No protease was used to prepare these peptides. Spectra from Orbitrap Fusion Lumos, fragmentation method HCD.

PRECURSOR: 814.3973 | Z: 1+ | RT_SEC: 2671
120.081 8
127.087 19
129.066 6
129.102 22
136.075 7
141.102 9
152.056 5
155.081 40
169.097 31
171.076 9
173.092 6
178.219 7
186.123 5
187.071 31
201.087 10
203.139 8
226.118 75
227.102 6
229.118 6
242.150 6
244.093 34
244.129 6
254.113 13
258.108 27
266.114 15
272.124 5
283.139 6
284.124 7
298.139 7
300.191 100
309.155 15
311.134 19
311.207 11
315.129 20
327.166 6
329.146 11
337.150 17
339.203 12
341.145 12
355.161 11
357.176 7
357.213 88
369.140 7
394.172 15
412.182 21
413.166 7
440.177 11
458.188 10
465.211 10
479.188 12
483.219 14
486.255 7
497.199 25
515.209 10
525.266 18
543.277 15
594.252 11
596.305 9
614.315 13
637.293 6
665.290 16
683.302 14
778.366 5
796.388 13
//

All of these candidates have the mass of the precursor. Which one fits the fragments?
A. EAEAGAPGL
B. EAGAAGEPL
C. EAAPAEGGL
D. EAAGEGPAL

D, that is, EAAGEGPAL. A count of matched b and y ions gives 5 for A, 6 for B, 5 for C and 12 for D.

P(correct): 99%
Peak labels: 127.087 (int. GP-CO) | 129.066 (int. AG) | 141.102 (int. PA-CO) | 155.081 (int. GP) | 169.097 (int. PA) | 173.092 (a2) | 187.071 (int. GE) | 201.087 (b2) | 203.139 (y2) | 226.118 (int. GPA) | 244.093 (int. GEG) | 244.129 (a3) | 258.108 (int. AGE) | 266.114 (int. EGP-H2O) | 272.124 (b3) | 284.124 (int. EGP) | 300.191 (y3) | 311.134 (b4-H2O) | 315.129 (int. AGEG) | 329.146 (b4) | 339.203 (y4-H2O) | 341.145 (int. GEGP) | 355.161 (int. EGPA) | 357.213 (y4) | 440.177 (b5-H2O) | 458.188 (b5) | 486.255 (y5) | 497.199 (b6-H2O) | 515.209 (b6) | 525.266 (y6-H2O) | 543.277 (y6) | 594.252 (b7-H2O) | 596.305 (y7-H2O) | 614.315 (y7) | 665.290 (b8-H2O) | 683.302 (b8) | 796.388 (p-H2O)